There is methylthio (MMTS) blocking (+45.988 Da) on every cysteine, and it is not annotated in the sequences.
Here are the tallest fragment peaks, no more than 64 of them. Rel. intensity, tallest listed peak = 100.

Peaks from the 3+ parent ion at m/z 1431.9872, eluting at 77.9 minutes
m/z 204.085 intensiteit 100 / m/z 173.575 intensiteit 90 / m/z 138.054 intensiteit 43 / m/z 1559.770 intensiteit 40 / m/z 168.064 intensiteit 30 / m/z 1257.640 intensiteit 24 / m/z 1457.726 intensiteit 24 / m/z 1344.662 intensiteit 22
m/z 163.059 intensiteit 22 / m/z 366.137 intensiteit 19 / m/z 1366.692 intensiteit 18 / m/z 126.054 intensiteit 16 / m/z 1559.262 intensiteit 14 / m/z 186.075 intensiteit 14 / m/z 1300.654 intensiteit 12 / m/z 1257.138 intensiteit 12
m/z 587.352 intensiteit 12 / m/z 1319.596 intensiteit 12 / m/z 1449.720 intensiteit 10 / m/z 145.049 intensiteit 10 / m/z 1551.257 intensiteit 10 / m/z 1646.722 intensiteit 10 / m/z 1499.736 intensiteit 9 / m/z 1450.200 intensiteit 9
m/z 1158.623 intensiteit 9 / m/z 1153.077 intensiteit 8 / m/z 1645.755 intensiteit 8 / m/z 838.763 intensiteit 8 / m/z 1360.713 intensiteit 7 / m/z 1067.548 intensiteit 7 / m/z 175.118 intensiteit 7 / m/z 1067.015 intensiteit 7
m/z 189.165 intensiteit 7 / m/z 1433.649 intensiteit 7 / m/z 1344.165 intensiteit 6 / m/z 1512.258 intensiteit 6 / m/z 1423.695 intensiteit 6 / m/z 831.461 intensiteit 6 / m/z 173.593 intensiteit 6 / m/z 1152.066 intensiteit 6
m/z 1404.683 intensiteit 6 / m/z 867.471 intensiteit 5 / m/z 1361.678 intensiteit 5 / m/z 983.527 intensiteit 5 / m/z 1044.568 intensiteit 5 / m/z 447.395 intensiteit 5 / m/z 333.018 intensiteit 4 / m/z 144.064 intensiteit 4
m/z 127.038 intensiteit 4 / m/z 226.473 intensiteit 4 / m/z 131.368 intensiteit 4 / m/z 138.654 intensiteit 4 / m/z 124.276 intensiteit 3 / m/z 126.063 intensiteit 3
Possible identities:
1. N[Glycan:HexNAc2Hex6]LSSPLGLMAVNEEVSDNGRPFPPFVK at M+1 (90%)
Mods: an N-glycan of composition HexNAc2Hex6 on N1
Monoisotopic mass: 4291.9452 Da
Explained intensity: 55%
Backbone bonds with an ion: 9 of 26
Protein's organism: Mus musculus
Residues whose order the peaks leave open: N1-L2, P5-L6, G7-L8, M9-V15, S16-D17, N18-R20, P21-F22, P23-K27
Fragment annotation:
m/z 204.085 intensiteit 100 <HexNAc> / m/z 173.575 intensiteit 90 <unknown> / m/z 138.054 intensiteit 43 <HexNAc fragment> / m/z 1559.770 intensiteit 40 <Y1^2+ M+1> / m/z 168.064 intensiteit 30 <HexNAc-2H2O> / m/z 1257.640 intensiteit 24 <y23^2+ M+1> / m/z 1457.726 intensiteit 24 <Y0^2+> / m/z 1344.662 intensiteit 22 <y25^2+ M+1>
m/z 163.059 intensiteit 22 <unknown> / m/z 366.137 intensiteit 19 <HexHexNAc> / m/z 1366.692 intensiteit 18 <unknown> / m/z 126.054 intensiteit 16 <unknown> / m/z 1559.262 intensiteit 14 <Y1^2+> / m/z 186.075 intensiteit 14 <HexNAc-H2O> / m/z 1300.654 intensiteit 12 <y24^2+> / m/z 1257.138 intensiteit 12 <y23^2+>
m/z 587.352 intensiteit 12 <y5> / m/z 1319.596 intensiteit 12 <unknown> / m/z 1449.720 intensiteit 10 <unknown> / m/z 145.049 intensiteit 10 <unknown> / m/z 1551.257 intensiteit 10 <unknown> / m/z 1646.722 intensiteit 10 <unknown> / m/z 1499.736 intensiteit 9 <unknown> / m/z 1450.200 intensiteit 9 <unknown>
m/z 1158.623 intensiteit 9 <y10> / m/z 1153.077 intensiteit 8 <unknown> / m/z 1645.755 intensiteit 8 <unknown> / m/z 838.763 intensiteit 8 <unknown> / m/z 1360.713 intensiteit 7 <y12> / m/z 1067.548 intensiteit 7 <unknown> / m/z 175.118 intensiteit 7 <unknown> / m/z 1067.015 intensiteit 7 <y19^2+>
m/z 189.165 intensiteit 7 <unknown> / m/z 1433.649 intensiteit 7 <unknown> / m/z 1344.165 intensiteit 6 <y25^2+> / m/z 1512.258 intensiteit 6 <unknown> / m/z 1423.695 intensiteit 6 <unknown> / m/z 831.461 intensiteit 6 <y7> / m/z 173.593 intensiteit 6 <unknown> / m/z 1152.066 intensiteit 6 <y21^2+>
m/z 1404.683 intensiteit 6 <unknown> / m/z 867.471 intensiteit 5 <unknown> / m/z 1361.678 intensiteit 5 <unknown> / m/z 983.527 intensiteit 5 <unknown> / m/z 1044.568 intensiteit 5 <unknown> / m/z 447.395 intensiteit 5 <unknown> / m/z 333.018 intensiteit 4 <unknown> / m/z 144.064 intensiteit 4 <HexNAc fragment>
m/z 127.038 intensiteit 4 <unknown> / m/z 226.473 intensiteit 4 <unknown> / m/z 131.368 intensiteit 4 <unknown> / m/z 138.654 intensiteit 4 <unknown> / m/z 124.276 intensiteit 3 <unknown> / m/z 126.063 intensiteit 3 <unknown>

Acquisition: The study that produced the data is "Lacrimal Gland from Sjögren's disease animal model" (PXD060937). The sample under study is from Mus musculus. Lacrimal glands lysed in 8 M urea buffer, sonicated; 200 µg protein digested with trypsin/Lys-C on S-Trap; nanoLC (C18, 120 min gradient) on Orbitrap Fusion, DDA top-20 HCD, label-free quantitation. Recorded for this sample: material: lacrimal gland; strain: BALB/c; health: healthy control; time: 38 weeks of age; extract: urea lysate, S-Trap tryptic digest. Protease for the digest: trypsin. Spectra were acquired by HCD fragmentation; the instrument was Orbitrap Fusion ETD.